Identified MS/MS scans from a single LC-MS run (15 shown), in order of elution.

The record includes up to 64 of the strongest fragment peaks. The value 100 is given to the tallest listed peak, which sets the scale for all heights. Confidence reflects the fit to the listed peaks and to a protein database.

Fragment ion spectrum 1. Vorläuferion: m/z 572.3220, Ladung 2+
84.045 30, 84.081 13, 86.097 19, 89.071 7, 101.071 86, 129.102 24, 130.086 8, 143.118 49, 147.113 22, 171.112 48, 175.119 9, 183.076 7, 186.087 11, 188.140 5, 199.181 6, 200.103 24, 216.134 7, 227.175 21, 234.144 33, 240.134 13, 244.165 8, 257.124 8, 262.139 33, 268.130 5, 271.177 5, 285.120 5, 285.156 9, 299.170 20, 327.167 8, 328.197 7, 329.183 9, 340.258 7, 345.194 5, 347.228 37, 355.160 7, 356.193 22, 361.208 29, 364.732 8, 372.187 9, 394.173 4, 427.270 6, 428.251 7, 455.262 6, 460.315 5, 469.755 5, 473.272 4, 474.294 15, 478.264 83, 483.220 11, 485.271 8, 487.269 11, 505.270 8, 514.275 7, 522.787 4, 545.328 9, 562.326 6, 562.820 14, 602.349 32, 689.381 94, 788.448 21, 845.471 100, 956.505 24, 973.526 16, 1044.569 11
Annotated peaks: 84.045 is immonium Q-NH3, 84.081 is immonium K-NH3, 86.097 is immonium L/I, 101.071 is immonium Q, 129.102 is y1-H2O, 130.086 is y1-NH3, 143.118 is a2, 147.113 is y1, 171.112 is b2, 186.087 is internal QG, 200.103 is internal AQ, 257.124 is internal AQG, 262.139 is y2, 271.177 is a3, 285.156 is internal QGV, 299.170 is b3, 328.197 is a4, 329.183 is internal SGAI, 345.194 is y7^2, 356.193 is b4, 361.208 is y3, 372.187 is internal QGVS, 455.262 is b5, 474.294 is y4, 478.264 is y10-H2O^2, 487.269 is y10^2, 514.275 is y11-NH3^2, 522.787 is y11^2, 545.328 is y5, 602.349 is y6, 689.381 is y7, 788.448 is y8, 845.471 is y9, 956.505 is y10-NH3, 973.526 is y10, 1044.569 is y11
Peptide candidates:
* VAQGVSGAIVDK - near certain
Explained intensity: 77% | Backbone bonds with an ion: 11 of 11 | Taxon: Nezara viridula

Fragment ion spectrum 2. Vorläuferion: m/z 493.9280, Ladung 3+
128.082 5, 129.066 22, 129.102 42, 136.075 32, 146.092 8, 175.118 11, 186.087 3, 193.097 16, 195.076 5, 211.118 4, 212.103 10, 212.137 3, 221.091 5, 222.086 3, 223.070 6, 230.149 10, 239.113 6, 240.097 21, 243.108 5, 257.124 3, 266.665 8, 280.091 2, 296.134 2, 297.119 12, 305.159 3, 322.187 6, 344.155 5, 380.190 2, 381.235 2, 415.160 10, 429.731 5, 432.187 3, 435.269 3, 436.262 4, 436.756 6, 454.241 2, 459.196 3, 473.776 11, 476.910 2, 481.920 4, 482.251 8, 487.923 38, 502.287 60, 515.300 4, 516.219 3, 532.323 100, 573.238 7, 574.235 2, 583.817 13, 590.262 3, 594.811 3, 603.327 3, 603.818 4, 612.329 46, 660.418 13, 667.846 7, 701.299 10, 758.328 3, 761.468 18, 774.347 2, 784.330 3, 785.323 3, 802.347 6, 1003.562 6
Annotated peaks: 136.075 is immonium Y, 175.118 is y1, 186.087 is internal QG, 193.097 is internal GY-CO, 212.137 is internal TK-H2O, 221.091 is internal GY, 230.149 is internal TK, 239.113 is b2-H2O, 240.097 is b2-NH3, 243.108 is internal GGQ, 257.124 is b2, 266.665 is y4^2, 296.134 is b3-H2O, 297.119 is b3-NH3, 305.159 is y2-NH3, 322.187 is y2, 344.155 is internal GGQT, 381.235 is y6^2, 435.269 is y3, 436.262 is y7-H2O^2, 436.756 is y7-NH3^2, 459.196 is b4-H2O, 473.776 is y8^2, 487.923 is precursor-H2O^3, 502.287 is y9^2, 515.300 is y4-NH3, 516.219 is b5-H2O, 532.323 is y4, 573.238 is b6-H2O, 583.817 is y10^2, 603.327 is y11-H2O^2, 603.818 is y11-NH3^2, 612.329 is y11^2, 660.418 is y5, 667.846 is y12-NH3^2, 701.299 is b7-H2O, 761.468 is y6, 802.347 is b8-H2O, 1003.562 is y9
Peptide candidates:
* QQGYGGQTKPIFR - near certain
Explained intensity: 76% | Backbone bonds with an ion: 10 of 12 | Taxon: Nezara viridula

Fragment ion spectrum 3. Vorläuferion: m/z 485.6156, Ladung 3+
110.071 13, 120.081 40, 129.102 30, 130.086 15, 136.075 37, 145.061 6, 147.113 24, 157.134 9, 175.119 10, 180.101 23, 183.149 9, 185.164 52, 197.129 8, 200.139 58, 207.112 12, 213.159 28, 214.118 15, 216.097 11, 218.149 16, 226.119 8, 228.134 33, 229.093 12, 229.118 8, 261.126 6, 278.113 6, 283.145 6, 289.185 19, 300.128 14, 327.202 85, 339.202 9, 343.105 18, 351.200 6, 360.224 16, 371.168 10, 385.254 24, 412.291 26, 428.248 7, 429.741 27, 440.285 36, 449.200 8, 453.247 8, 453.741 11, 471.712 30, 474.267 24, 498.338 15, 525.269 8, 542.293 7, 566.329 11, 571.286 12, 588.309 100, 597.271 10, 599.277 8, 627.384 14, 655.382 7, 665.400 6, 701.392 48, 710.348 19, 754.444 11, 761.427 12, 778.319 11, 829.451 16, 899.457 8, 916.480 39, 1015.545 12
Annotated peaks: 129.102 is y1-H2O, 130.086 is y1-NH3, 145.061 is internal SG, 147.113 is y1, 185.164 is a2, 200.139 is y2-H2O, 213.159 is b2, 214.118 is internal VN, 216.097 is internal SGA, 218.149 is y2, 228.134 is internal NI, 229.093 is internal NN, 289.185 is y3, 300.128 is internal NNA, 327.202 is b3, 351.200 is y7^2, 360.224 is y4, 371.168 is internal NNAA, 412.291 is a4, 440.285 is b4, 474.267 is y5, 571.286 is y6-NH3, 588.309 is y6, 665.400 is b7-H2O, 701.392 is y7, 754.444 is b8, 829.451 is y9, 899.457 is y10-NH3, 916.480 is y10, 1015.545 is y11
Peptide candidates:
* IVNIVSGALNNAAAK - near certain
Explained intensity: 63% | Backbone bonds with an ion: 12 of 14 | Taxon: Nezara viridula

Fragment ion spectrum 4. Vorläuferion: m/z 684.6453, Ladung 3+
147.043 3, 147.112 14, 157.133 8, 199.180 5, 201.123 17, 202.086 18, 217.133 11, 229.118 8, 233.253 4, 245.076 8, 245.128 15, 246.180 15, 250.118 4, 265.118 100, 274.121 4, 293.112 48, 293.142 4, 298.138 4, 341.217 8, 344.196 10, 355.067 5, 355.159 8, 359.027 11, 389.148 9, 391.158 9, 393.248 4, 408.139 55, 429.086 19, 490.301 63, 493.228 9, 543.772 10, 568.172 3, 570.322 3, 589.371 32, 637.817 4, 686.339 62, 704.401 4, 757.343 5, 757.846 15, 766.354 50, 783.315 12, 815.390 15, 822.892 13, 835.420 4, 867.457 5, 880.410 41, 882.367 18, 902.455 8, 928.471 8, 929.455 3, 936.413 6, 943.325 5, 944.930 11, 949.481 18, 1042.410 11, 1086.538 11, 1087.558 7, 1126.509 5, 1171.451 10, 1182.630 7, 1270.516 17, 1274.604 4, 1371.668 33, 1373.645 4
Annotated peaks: 147.112 is y1, 201.123 is internal DI-CO, 217.133 is internal PF-CO, 229.118 is internal DI, 245.076 is internal ED, 245.128 is internal PF, 246.180 is y2, 265.118 is a2, 274.121 is internal IC[Carbamidomethyl], 293.112 is b2, 344.196 is internal VPF, 389.148 is internal DIC[Carbamidomethyl], 393.248 is y3, 408.139 is b3, 490.301 is y4, 543.772 is y9^2, 589.371 is y5, 637.817 is y11^2, 686.339 is y12^2, 704.401 is y6, 757.343 is y13-H2O^2, 757.846 is y13-NH3^2, 766.354 is y13^2, 822.892 is y14^2, 880.410 is y15^2, 936.413 is y16-NH3^2, 944.930 is y16^2, 949.481 is y8, 1086.538 is y9, 1274.604 is y11, 1371.668 is y12
Peptide candidates:
* YEDIC[Carbamidomethyl]PSTHNMDVPFVK - near certain
Explained intensity: 72% | Backbone bonds with an ion: 14 of 16 | Taxon: Nezara viridula

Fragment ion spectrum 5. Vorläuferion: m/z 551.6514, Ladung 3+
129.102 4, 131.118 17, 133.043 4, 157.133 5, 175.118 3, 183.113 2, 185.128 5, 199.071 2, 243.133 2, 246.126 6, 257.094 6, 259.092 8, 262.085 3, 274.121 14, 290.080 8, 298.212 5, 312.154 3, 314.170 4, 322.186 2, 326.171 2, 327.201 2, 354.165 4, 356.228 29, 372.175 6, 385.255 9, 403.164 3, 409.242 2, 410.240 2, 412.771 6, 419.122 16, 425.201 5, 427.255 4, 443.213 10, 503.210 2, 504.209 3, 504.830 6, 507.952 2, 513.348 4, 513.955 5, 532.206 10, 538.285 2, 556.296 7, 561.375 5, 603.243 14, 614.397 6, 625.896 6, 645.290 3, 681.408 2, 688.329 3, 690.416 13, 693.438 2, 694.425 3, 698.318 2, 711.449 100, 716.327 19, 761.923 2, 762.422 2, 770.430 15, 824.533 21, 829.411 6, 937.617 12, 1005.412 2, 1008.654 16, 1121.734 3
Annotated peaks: 133.043 is immonium C(cam), 157.133 is internal IA-CO, 175.118 is y1, 185.128 is internal IA, 243.133 is internal EI, 246.126 is a2, 259.092 is internal EE, 262.085 is internal C[Carbamidomethyl]E-CO, 274.121 is b2, 290.080 is internal C[Carbamidomethyl]E, 298.212 is internal IAI, 314.170 is internal EIA, 327.201 is internal PTK, 354.165 is internal EEI-H2O, 356.228 is y6^2, 372.175 is internal EEI, 385.255 is y3, 403.164 is b3, 412.771 is y7^2, 419.122 is internal C[Carbamidomethyl]EE, 427.255 is internal EIAI, 443.213 is internal EEIA, 504.209 is a4, 504.830 is y9^2, 513.348 is y4, 513.955 is y13^3, 532.206 is b4, 561.375 is y10^2, 614.397 is y5, 625.896 is y11^2, 645.290 is b5, 681.408 is y12-H2O^2, 688.329 is a6, 690.416 is y12^2, 693.438 is y6-H2O, 694.425 is y6-NH3, 698.318 is b6-H2O, 711.449 is y6, 716.327 is b6, 761.923 is y13-NH3^2, 762.422 is y13-NH3^2 13C, 770.430 is y13^2, 824.533 is y7, 829.411 is b7, 937.617 is y8, 1008.654 is y9, 1121.734 is y10
Peptide candidates:
* IC[Carbamidomethyl]EEIAIIPTKPLR - near certain
Explained intensity: 85% | Backbone bonds with an ion: 12 of 13 | Taxon: Nezara viridula

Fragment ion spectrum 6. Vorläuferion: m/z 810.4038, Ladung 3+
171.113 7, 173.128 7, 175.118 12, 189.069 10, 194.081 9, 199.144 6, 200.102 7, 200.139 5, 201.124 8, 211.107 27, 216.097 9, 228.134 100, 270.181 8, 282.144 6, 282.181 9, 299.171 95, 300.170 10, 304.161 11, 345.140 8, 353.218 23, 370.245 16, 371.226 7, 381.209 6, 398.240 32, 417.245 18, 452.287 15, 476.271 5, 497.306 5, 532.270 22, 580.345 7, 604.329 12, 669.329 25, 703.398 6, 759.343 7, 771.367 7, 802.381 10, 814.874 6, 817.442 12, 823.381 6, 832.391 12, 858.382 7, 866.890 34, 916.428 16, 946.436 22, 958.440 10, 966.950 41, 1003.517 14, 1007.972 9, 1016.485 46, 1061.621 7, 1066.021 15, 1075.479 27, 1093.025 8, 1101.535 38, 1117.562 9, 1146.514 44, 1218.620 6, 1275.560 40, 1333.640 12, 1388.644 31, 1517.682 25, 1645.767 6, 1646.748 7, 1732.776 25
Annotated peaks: 171.113 is internal AV, 173.128 is internal VT-CO, 175.118 is y1, 199.144 is internal VV, 200.102 is internal QA, 200.139 is a2, 201.124 is internal VT, 211.107 is b2-NH3, 216.097 is internal SQ, 228.134 is b2, 270.181 is internal AVV, 282.144 is b3-NH3, 299.171 is b3, 304.161 is y2, 345.140 is internal SQE, 370.245 is a4, 371.226 is internal AVVT, 381.209 is b4-NH3, 398.240 is b4, 417.245 is y3, 497.306 is b5, 532.270 is y4, 580.345 is b6-H2O, 669.329 is y5, 759.343 is y12^2, 823.381 is y13^2, 832.391 is y6, 858.382 is y14-NH3^2, 866.890 is y14^2, 916.428 is y15^2, 946.436 is y7, 958.440 is y16-NH3^2, 966.950 is y16^2, 1007.972 is y17-NH3^2, 1016.485 is y17^2, 1066.021 is y18^2, 1075.479 is y8, 1093.025 is y19-NH3^2, 1101.535 is y19^2, 1146.514 is y9, 1275.560 is y10, 1388.644 is y11, 1517.682 is y12, 1732.776 is y14
Peptide candidates:
* VQAVVTVSQELEAENYHDIER - near certain
Explained intensity: 82% | Backbone bonds with an ion: 19 of 20 | Taxon: Nezara viridula

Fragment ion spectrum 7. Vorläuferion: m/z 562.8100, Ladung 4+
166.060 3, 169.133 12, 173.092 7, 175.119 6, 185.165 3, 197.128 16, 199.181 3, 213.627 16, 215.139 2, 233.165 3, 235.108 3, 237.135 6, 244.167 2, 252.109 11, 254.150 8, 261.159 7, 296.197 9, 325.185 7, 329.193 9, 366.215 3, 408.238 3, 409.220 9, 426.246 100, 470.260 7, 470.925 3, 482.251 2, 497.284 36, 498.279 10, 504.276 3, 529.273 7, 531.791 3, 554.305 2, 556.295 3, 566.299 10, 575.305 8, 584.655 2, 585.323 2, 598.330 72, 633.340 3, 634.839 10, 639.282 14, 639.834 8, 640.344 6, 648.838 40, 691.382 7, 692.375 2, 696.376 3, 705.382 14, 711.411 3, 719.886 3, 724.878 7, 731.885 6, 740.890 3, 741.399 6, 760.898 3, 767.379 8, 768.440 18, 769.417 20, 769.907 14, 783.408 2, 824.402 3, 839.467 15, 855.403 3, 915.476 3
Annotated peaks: 169.133 is internal PV-CO, 173.092 is internal TA, 175.119 is y1, 197.128 is internal PV, 213.627 is y4^2, 215.139 is internal IT, 233.165 is internal FI-CO, 235.108 is internal SF, 252.109 is b2, 261.159 is internal FI, 296.197 is internal PVV, 329.193 is y3, 408.238 is y4-H2O, 409.220 is y4-NH3, 426.246 is y4, 482.251 is b10^2, 497.284 is y5, 531.791 is b11^2, 566.299 is b12-H2O^2, 575.305 is b12^2, 584.655 is b18^3, 585.323 is y12-NH3^2, 598.330 is y6, 639.282 is b7, 639.834 is b13-H2O^2, 648.838 is b13^2, 696.376 is b14-H2O^2, 705.382 is b14^2, 711.411 is y7, 731.885 is b15-H2O^2, 740.890 is b15^2, 760.898 is b16-NH3^2, 767.379 is b8, 768.440 is y8, 769.417 is b16^2, 839.467 is y9
Peptide candidates:
* HNTGTGAKPVVSFIAGITAPPGR - near certain
Explained intensity: 79% | Backbone bonds with an ion: 15 of 22 | Taxon: Nezara viridula

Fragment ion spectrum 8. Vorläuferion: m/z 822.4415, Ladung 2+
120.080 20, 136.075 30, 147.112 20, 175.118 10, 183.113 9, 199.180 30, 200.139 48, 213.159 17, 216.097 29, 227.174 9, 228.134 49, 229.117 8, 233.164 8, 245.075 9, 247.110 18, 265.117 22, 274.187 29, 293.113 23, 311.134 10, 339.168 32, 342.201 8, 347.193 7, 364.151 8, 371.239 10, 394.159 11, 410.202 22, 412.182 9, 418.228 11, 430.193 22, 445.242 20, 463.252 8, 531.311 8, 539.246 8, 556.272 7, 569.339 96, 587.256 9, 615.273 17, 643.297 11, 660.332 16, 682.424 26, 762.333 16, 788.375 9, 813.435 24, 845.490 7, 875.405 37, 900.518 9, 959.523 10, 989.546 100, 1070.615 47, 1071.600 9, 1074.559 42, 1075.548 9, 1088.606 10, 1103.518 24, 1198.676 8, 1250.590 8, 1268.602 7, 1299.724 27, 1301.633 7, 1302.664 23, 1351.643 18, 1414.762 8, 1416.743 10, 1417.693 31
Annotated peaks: 136.075 is immonium Y, 175.118 is y1, 199.180 is a2, 227.174 is b2, 274.187 is y2, 342.201 is b3, 371.239 is y3, 569.339 is y5, 682.424 is y6, 813.435 is precursor-H2O^2, 845.490 is y7, 959.523 is y8, 1074.559 is y9, 1302.664 is y11, 1417.693 is y12
Peptide candidates:
* LLDEVDNYIPTPVR - very likely
Explained intensity: 30% | Backbone bonds with an ion: 10 of 13 | Taxon: Nezara viridula

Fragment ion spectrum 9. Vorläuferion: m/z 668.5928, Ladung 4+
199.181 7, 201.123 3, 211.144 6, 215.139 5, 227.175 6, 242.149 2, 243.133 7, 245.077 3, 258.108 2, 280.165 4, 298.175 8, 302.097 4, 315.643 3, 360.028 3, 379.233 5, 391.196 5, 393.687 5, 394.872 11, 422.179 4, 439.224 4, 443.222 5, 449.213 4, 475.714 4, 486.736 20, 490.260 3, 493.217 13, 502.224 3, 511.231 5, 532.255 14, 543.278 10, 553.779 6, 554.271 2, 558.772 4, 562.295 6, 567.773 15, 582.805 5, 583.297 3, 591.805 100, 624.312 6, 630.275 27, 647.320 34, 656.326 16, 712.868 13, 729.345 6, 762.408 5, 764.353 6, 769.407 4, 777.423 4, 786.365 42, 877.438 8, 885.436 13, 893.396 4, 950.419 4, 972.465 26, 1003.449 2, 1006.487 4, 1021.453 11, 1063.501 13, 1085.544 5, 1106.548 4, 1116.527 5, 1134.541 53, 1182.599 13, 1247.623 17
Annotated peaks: 199.181 is internal LL-CO, 201.123 is internal SL, 211.144 is b2, 215.139 is internal LE-CO, 227.175 is internal LL, 242.149 is internal GAL, 243.133 is internal LE, 245.077 is internal DE, 258.108 is internal EGA, 298.175 is a3, 302.097 is internal DEG, 315.643 is y5^2, 393.687 is y7^2, 394.872 is y11^3, 422.179 is y3, 439.224 is b8^2, 443.222 is y8^2, 449.213 is internal PDHV, 486.736 is y9^2, 493.217 is y4, 532.255 is b10^2, 543.278 is y10^2, 558.772 is b11-H2O^2, 562.295 is b5, 567.773 is b11^2, 582.805 is y11-H2O^2, 583.297 is y11-NH3^2, 591.805 is y11^2, 624.312 is b12^2, 630.275 is y5, 647.320 is y12-H2O^2, 656.326 is y12^2, 712.868 is y13^2, 729.345 is y6, 762.408 is b7, 769.407 is y14^2, 786.365 is y7, 877.438 is b8, 885.436 is y8, 972.465 is y9, 1006.487 is b9, 1063.501 is b10, 1085.544 is y10, 1106.548 is a11, 1116.527 is b11-H2O, 1134.541 is b11, 1182.599 is y11, 1247.623 is b12
Peptide candidates:
* LPDHVSLDEGALLEPLSVGVHAC[Carbamidomethyl]SR - near certain
Explained intensity: 89% | Backbone bonds with an ion: 18 of 24 | Taxon: Nezara viridula

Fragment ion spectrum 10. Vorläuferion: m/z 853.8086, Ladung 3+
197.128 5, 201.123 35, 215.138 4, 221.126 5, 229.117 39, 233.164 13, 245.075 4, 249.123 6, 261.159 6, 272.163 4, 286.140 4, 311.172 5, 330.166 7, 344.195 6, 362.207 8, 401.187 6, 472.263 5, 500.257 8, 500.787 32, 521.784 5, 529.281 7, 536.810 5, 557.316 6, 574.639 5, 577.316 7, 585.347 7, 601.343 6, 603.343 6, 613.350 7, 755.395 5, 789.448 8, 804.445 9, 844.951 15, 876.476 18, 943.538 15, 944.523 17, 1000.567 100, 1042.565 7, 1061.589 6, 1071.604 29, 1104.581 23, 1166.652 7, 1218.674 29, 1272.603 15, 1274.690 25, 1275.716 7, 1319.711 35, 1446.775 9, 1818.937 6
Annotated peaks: 197.128 is internal PV, 201.123 is a2, 215.138 is internal LT, 221.126 is internal TF-CO, 229.117 is b2, 249.123 is internal TF, 311.172 is internal PVN, 330.166 is b3, 401.187 is internal PGM[Oxidation]V, 500.257 is internal PGM[Oxidation]VV, 500.787 is y9^2, 521.784 is b10^2, 577.316 is y5, 613.350 is b6, 804.445 is y7, 1000.567 is y9, 1042.565 is b10, 1071.604 is y10, 1218.674 is y11, 1319.711 is y12
Peptide candidates:
* VETGLLKPGM[Oxidation]VVTFAPVNLTTEVK - very likely
Explained intensity: 59% | Backbone bonds with an ion: 10 of 23 | Taxon: Nezara viridula

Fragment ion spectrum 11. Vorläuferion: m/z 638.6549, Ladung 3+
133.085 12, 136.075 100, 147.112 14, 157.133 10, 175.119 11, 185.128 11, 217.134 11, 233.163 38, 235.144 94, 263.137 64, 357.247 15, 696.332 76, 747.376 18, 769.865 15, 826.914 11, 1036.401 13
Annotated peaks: 136.075 is immonium Y, 147.112 is y1, 235.144 is a2, 263.137 is b2, 357.247 is y3, 696.332 is y12^2, 769.865 is y13^2
Peptide candidates:
* YVLFPFGFHC[Carbamidomethyl]TGMPIK - very likely
Explained intensity: 74% | Backbone bonds with an ion: 5 of 15 | Taxon: Nezara viridula

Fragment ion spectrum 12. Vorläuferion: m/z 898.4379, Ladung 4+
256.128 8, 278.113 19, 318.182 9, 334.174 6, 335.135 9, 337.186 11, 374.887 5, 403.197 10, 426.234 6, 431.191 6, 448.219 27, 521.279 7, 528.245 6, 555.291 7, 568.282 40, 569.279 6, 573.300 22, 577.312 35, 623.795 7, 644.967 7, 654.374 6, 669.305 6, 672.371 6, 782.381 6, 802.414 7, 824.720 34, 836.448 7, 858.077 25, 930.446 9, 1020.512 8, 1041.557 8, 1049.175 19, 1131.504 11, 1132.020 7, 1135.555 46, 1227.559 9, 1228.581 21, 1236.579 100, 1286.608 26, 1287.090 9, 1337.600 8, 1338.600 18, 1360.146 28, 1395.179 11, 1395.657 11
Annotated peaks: 256.128 is internal PAS, 278.113 is internal YN, 318.182 is internal VAF, 334.174 is b3, 335.135 is internal GYN, 426.234 is internal PASVA, 431.191 is b4-NH3, 448.219 is b4, 528.245 is b5-NH3, 568.282 is y9^2, 573.300 is internal PASVAF, 577.312 is y4, 623.795 is y10-H2O^2, 802.414 is b8, 824.720 is y21^3, 836.448 is y6, 930.446 is y24^3, 1020.512 is b10, 1131.504 is y19^2, 1135.555 is y9, 1227.559 is y21-H2O^2, 1228.581 is b23^2, 1236.579 is y21^2, 1395.179 is y24^2
Peptide candidates:
* IGYNPASVAFVPISGWHGDNMLEPSDKMPWFK - very likely
Explained intensity: 66% | Backbone bonds with an ion: 9 of 31

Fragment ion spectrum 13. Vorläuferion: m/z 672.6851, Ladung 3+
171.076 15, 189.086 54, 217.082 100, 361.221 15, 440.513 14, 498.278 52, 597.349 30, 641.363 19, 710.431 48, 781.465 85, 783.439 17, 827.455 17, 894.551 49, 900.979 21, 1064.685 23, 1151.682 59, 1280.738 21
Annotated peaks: 189.086 is a2, 217.082 is b2, 361.221 is y3, 498.278 is y4, 597.349 is y5, 710.431 is y6, 781.465 is y7, 783.439 is y15^2, 894.551 is y8, 1151.682 is y11, 1280.738 is y12
Peptide candidates:
* SEFSGDIESGLIAIVHSVR - near certain
Explained intensity: 83% | Backbone bonds with an ion: 10 of 18 | Taxon: Nezara viridula

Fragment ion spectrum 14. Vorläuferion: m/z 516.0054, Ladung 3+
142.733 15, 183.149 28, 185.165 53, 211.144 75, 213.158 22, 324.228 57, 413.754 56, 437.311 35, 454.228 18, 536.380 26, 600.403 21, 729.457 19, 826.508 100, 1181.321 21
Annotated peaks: 183.149 is internal PL-CO, 185.165 is a2, 211.144 is internal PL, 213.158 is b2, 324.228 is internal PLL, 413.754 is y7^2, 437.311 is internal PLLL, 454.228 is internal PENL, 536.380 is b5, 600.403 is y5, 729.457 is y6, 826.508 is y7
Peptide candidates:
* LVPLLLAPENLILK - very likely
Explained intensity: 93% | Backbone bonds with an ion: 5 of 13 | Taxon: Nezara viridula

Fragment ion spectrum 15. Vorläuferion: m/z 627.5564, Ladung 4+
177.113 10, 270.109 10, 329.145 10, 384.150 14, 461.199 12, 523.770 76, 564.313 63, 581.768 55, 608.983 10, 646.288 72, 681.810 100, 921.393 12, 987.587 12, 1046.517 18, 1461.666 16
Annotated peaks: 270.109 is internal PGD, 329.145 is internal QEA, 384.150 is internal PGDN, 461.199 is b8^2, 523.770 is y10^2, 564.313 is y5, 581.768 is b10^2, 646.288 is b11^2, 681.810 is b12^2, 921.393 is b8, 1046.517 is y10, 1461.666 is b13
Peptide candidates:
* SVEMHHEALQEAVPGDNVGFNVK - very likely
Explained intensity: 93% | Backbone bonds with an ion: 6 of 22 | Taxon: Nezara viridula

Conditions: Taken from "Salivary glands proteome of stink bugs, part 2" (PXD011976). The material is from Nezara viridula. Experimental condition: material: salivary glands; sex and stage: mature female; extract: soluble protein extract, trypsin digest. Proteolysis was carried out with trypsin. The mass spectrometer was Q Exactive Plus.